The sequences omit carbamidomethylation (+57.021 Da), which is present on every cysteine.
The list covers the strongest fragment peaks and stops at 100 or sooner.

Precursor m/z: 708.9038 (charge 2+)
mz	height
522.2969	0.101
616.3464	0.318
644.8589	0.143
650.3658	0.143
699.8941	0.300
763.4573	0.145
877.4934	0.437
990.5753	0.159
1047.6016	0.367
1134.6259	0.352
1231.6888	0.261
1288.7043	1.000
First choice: KGPSGINLQAIYR
Probability correct: 0.99
Other possibilities: -
PTMs: none
Chemical formula: C63H105N19O18
Precursor error: +3.2 ppm
Cleavages seen: 9 of 12
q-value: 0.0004
Protein's organism: Arabidopsis thaliana
Precursor neutral mass: 1415.793 Da
Peaks accounted for: {"y4": 522.2969, "y11++": 616.3464, "y12++": 644.8589, "y5": 650.3658, "parent-H2O++": 699.8941, "y6": 763.4573, "y7": 877.4934, "y8": 990.5753, "y9": 1047.6016, "y10": 1134.6259, "y11": 1231.6888, "y12": 1288.7043}

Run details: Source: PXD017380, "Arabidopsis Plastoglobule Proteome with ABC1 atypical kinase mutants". The sample was prepared from Arabidopsis thaliana. Sample conditions: strain: Col-0; time: 2.5 weeks growth; medium: soil, 16 hour photoperiod. The protease used was trypsin. Mass spectrometer: Q Exactive.